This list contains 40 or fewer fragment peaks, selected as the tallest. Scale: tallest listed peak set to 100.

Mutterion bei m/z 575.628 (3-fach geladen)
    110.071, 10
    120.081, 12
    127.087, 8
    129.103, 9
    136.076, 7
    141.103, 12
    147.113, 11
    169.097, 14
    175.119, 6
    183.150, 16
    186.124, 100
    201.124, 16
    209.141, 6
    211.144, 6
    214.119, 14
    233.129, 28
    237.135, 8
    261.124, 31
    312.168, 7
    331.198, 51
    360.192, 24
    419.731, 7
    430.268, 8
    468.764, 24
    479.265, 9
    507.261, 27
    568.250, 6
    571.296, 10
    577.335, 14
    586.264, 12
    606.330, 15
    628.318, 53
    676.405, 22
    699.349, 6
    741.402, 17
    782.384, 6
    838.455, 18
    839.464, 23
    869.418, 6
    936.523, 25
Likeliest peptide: HVDFSLTSPLGGGQPGR
Conf.: almost certain
Mods: none | Chemical formula: C75H117N23O24 | Monoisotopic mass: 1723.8642 Da | Bonds covered: 8 of 16 | From protein: 30S ribosomal protein S4, chloroplastic (LOC123187860, W5C5U5) | Organism: Triticum aestivum | Observed mass: 1723.862 Da
Peak identities:
y1	175.119
y6	571.296
y7	628.318
y8	741.402
y9	838.455
y9++	419.731
b2	237.135
b5	586.264
b6	699.349
y3-NH3	312.168
b5-H2O	568.250
b7-H2O	782.384
b8-H2O	869.418
a2	209.141
Imm-H	110.071
Imm-F	120.081

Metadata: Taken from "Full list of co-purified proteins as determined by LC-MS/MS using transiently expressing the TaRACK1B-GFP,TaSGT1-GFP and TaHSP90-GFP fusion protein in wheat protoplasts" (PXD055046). The specimen is from Triticum aestivum. Experimental condition: material: protoplasts; genotype: transient expression of TaSGT1-GFP; treatment: bait TaSGT1-GFP; time: 16 h after transfection; extract: immunoprecipitation eluate. Digested with trypsin. Ion dissociation was performed by HCD.